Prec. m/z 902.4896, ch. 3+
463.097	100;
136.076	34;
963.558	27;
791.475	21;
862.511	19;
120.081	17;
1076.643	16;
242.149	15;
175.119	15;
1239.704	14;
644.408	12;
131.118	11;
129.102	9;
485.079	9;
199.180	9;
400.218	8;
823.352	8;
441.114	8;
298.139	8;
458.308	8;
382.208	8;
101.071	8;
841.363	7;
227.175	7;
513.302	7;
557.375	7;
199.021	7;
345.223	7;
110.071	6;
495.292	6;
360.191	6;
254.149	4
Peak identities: y1 (175.119), y3 (345.223), y4 (458.308), y5 (557.375), y6 (644.408), y7 (791.475), y8 (862.511), y9 (963.558), y10 (1076.643), y11 (1239.704), b2 (242.149), b4 (400.218), b5 (513.302), b4-H2O (382.208), b5-H2O (495.292), internal PAE (298.139), immonium Q (101.071), immonium F (120.081), immonium Y (136.076)
Suggested sequence: LQGTLPAEAQENTLYLTAFSVIGIR, confident, 99%
PTMs: none; Molecular formula: C122H197N31O38; Theoretical neutral mass: 2704.4436 Da; Mass error: +1.3 ppm; Explained intensity: 57%; Bonds covered: 13 of 24; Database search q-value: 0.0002

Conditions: This one is from Rattus norvegicus. Proteolysis was carried out with trypsin.